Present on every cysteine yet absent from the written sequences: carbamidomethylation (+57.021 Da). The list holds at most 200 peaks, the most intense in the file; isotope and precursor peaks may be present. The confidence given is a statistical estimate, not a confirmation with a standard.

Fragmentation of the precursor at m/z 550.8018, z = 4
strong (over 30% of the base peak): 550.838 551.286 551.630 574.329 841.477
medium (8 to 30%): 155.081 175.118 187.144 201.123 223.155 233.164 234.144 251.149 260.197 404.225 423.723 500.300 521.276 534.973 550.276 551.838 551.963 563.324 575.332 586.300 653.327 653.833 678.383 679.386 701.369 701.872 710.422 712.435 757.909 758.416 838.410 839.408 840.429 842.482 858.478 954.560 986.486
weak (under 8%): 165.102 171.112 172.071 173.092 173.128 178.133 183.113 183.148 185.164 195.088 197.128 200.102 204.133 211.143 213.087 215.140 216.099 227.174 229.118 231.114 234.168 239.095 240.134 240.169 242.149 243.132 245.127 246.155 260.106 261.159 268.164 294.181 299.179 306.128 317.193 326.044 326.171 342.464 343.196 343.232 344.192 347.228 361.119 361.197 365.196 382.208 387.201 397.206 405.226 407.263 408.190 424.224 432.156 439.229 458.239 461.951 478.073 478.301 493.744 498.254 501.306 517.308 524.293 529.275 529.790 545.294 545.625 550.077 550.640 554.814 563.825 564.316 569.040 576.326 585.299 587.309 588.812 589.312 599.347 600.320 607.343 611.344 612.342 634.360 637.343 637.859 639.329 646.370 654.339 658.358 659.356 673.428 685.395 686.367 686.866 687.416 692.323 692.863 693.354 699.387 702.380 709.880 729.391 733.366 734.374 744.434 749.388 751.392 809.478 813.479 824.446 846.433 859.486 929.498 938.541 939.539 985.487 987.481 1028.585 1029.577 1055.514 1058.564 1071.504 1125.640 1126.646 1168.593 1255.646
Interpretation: AAVTPAFAAQFPGLNGLGLSAAR [confident]
Modified residues: none
Molecular formula: C100H158N28O28
Mass error: -0.9 ppm
Bond coverage: 15 of 22
Stretches of unproven order: A1-V3, P5-F7, A9-F11, G13-L14
Peak annotations:
- 175.118: y1
- 242.149: b3
- 246.155: y2
- 317.193: y3
- 343.196: b4
- 387.201: y4-NH3
- 404.225: y4
- 405.226: y4 13C
- 517.308: y5
- 554.814: y12-NH3++
- 563.324: y12++
- 563.825: y12++ 13C
- 574.329: y6
- 575.332: y6 13C
- 658.358: b7
- 687.416: y7
- 729.391: b8
- 744.434: y8
- 858.478: y9
- 859.486: y9 13C
- 929.498: y19++
- 1028.585: y11
- 1125.640: y12
- 1126.646: y12 13C
Looks chimeric with: RVIMPLEVVLTSYK (3+, m/z 549.99): y3 397.206, y4 498.254, b4 500.300, y7 809.478, b8 938.541

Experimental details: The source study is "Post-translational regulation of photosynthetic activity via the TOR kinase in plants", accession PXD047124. Organism of origin: Nicotiana benthamiana. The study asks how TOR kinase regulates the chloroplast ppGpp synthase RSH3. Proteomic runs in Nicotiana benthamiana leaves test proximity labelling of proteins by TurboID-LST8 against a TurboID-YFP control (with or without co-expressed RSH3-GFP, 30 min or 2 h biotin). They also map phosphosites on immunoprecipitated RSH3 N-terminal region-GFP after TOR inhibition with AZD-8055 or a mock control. Conditions of this sample: material: leaf. Cleaved with trypsin. Note that the data were acquired on Q Exactive with HCD fragmentation.